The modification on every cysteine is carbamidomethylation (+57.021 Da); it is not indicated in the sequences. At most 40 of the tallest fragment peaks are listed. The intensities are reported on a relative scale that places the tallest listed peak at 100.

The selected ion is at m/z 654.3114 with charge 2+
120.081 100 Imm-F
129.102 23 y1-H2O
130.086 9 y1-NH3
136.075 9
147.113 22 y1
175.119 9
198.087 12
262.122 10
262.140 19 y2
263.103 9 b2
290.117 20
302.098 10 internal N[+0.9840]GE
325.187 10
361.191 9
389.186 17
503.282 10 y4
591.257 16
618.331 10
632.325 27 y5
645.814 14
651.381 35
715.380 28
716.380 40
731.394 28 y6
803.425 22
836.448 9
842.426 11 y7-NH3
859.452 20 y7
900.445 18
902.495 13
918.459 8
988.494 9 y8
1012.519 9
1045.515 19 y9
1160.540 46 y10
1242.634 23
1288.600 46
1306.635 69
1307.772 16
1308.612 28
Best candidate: FN[+0.9840]GEQVEQLDK (very strong)
Chemical formula: C56H86N14O22
Calculated monoisotopic mass: 1306.6041 Da
Matched intensity: 42%
Backbone bonds with an ion: 9 of 10
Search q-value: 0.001
Neutral mass: 1306.608 Da

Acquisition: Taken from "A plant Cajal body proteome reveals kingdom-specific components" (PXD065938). Sample from Nicotiana benthamiana. Recorded for this sample: material: leaf nuclear fractions and isolated Cajal bodies; extract: fluorescence-activated sorted nuclei and particles, crosslink reversed; method: label-free, Orbitrap Exploris 480, top20 HCD; pooled peak list. The peptides come from proteins digested with trypsin. The peak lists were processed by MaxQuant, which moves fragments of known charge to their 1+ m/z.